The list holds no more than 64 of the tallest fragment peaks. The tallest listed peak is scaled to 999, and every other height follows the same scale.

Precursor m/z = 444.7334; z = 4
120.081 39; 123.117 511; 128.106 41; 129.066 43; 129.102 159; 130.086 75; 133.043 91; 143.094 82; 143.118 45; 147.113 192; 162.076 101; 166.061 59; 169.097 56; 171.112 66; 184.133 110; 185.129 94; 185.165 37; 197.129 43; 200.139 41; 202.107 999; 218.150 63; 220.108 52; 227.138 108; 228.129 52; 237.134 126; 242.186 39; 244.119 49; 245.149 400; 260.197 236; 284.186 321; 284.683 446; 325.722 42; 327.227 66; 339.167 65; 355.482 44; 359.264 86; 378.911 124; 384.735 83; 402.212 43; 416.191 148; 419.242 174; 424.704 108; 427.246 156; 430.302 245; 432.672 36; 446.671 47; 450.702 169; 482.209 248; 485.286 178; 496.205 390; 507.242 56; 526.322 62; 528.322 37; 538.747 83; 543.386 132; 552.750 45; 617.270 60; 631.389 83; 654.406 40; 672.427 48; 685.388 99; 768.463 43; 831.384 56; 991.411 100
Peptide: VHINHDDC[Carbamidomethyl]LEIAVLK
Match probability: 99%
Modifications: carbamidomethylation on C8
Molecular formula: C77H126N22O24S
Explained intensity: 27%
Source protein: Nickel-responsive regulator (nikR, P0A6Z8)
Residues: 88-102
Precursor neutral mass: 1774.904 Da
Order taken from the database: V1-H2, I3-D7
Ion assignments: 147.113 = y1, 260.197 = y2, 359.264 = y3, 430.302 = y4, 543.386 = y5, 672.427 = y6, 237.134 = b2, 416.191 = b7 2+, 991.411 = b8, 496.205 = b8 2+, 552.750 = b9 2+, 617.270 = b10 2+, 129.102 = y1-H2O, 130.086 = y1-NH3, 242.186 = y2-H2O, 133.043 = imm. C(cam)

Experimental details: The study's record names Escherichia coli and Saccharomyces cerevisiae. Sample details: material: recombinant Trx-Pol32 RBM (aa 248-264) fusion protein expressed in E. coli; treatment: in vitro kinase reaction with TAP-tagged Cdc7. The protease here was trypsin. Tandem mass spectra were obtained on Orbitrap Exploris 480 by means of HCD fragmentation.